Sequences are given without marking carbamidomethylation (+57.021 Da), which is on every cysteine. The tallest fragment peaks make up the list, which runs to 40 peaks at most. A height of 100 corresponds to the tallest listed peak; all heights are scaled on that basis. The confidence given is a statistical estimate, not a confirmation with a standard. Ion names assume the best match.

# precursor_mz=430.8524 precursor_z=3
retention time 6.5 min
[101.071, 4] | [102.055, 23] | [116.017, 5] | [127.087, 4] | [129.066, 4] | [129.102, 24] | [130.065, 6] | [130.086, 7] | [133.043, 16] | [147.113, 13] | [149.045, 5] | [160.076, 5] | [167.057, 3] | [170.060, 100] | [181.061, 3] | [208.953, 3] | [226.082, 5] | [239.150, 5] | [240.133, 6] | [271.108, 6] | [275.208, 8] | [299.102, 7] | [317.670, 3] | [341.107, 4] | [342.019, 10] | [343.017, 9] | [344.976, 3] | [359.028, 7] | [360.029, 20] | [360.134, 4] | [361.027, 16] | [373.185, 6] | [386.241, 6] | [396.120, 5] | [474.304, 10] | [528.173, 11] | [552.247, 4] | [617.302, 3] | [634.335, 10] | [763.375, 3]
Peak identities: immonium Q = 101.071; immonium E = 102.055; y1-18 = 129.102; y1-17 = 130.086; immonium C(cam) = 133.043; y1 = 147.113; y2 = 275.208; y5^2+ = 317.670; internal-CAQ = 360.134; y6-18^2+ = 373.185; y3-17 = 386.241; b3-17 = 396.120; y4 = 474.304; b4 = 528.173; y5-17 = 617.302; y5 = 634.335; y6 = 763.375
Assignment: WEN(-17.03)DECAQKK
Match confidence: leaning, 70%
Runners-up: another sequence or form (doubtful, 30%)

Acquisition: Proteins were digested with trypsin. Instrument of acquisition: Orbitrap Exploris 480.